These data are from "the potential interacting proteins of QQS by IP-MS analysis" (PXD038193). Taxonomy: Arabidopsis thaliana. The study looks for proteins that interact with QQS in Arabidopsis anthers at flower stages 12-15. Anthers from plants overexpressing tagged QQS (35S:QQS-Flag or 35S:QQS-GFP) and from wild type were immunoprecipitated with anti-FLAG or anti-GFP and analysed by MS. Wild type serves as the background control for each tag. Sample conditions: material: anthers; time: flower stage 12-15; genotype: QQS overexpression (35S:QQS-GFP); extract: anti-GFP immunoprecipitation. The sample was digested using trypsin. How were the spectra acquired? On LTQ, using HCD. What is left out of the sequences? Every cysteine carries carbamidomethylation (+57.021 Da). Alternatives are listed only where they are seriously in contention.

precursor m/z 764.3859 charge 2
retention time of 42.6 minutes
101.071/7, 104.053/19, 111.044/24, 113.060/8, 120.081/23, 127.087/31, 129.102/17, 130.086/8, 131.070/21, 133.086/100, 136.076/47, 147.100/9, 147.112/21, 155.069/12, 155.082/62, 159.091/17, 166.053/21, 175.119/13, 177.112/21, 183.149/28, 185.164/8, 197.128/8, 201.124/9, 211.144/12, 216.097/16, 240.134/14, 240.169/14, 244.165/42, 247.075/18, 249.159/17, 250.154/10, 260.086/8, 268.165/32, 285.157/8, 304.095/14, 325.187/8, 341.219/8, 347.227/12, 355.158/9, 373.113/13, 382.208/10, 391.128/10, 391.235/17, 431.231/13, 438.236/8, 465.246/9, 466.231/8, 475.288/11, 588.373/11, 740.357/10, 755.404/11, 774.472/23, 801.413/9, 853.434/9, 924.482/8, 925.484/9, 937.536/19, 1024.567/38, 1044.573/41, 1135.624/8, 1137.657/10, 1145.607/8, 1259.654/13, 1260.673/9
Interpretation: MDGSLSYSVLQTVK
Posterior probability: 0.90
Mods: none | Chemical formula: C66H110N16O23S | Calculated monoisotopic mass: 1526.7650 Da | Mass error: -5.1 ppm | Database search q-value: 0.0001 | Residues the ladder does not order: M1-D2, S8-V9, T12-V13
Peak assignments:
101.071/7 <immonium Q>, 104.053/19 <immonium M>, 111.044/24 <?>, 113.060/8 <?>, 120.081/23 <?>, 127.087/31 <?>, 129.102/17 <y1-H2O>, 130.086/8 <y1-NH3>, 131.070/21 <?>, 133.086/100 <?>, 136.076/47 <immonium Y>, 147.100/9 <?>, 147.112/21 <y1>, 155.069/12 <?>, 155.082/62 <?>, 159.091/17 <?>, 166.053/21 <?>, 175.119/13 <?>, 177.112/21 <?>, 183.149/28 <?>, 185.164/8 <?>, 197.128/8 <?>, 201.124/9 <?>, 211.144/12 <?>, 216.097/16 <?>, 240.134/14 <?>, 240.169/14 <?>, 244.165/42 <?>, 247.075/18 <b2>, 249.159/17 <?>, 250.154/10 <?>, 260.086/8 <internal DGS>, 268.165/32 <?>, 285.157/8 <?>, 304.095/14 <b3>, 325.187/8 <?>, 341.219/8 <internal VLQ>, 347.227/12 <y3>, 355.158/9 <?>, 373.113/13 <b4-H2O>, 382.208/10 <?>, 391.128/10 <b4>, 391.235/17 <?>, 431.231/13 <?>, 438.236/8 <?>, 465.246/9 <?>, 466.231/8 <?>, 475.288/11 <y4>, 588.373/11 <y5>, 740.357/10 <?>, 755.404/11 <?>, 774.472/23 <y7>, 801.413/9 <?>, 853.434/9 <?>, 924.482/8 <?>, 925.484/9 <?>, 937.536/19 <y8>, 1024.567/38 <y9>, 1044.573/41 <?>, 1135.624/8 <?>, 1137.657/10 <y10>, 1145.607/8 <?>, 1259.654/13 <?>, 1260.673/9 <?>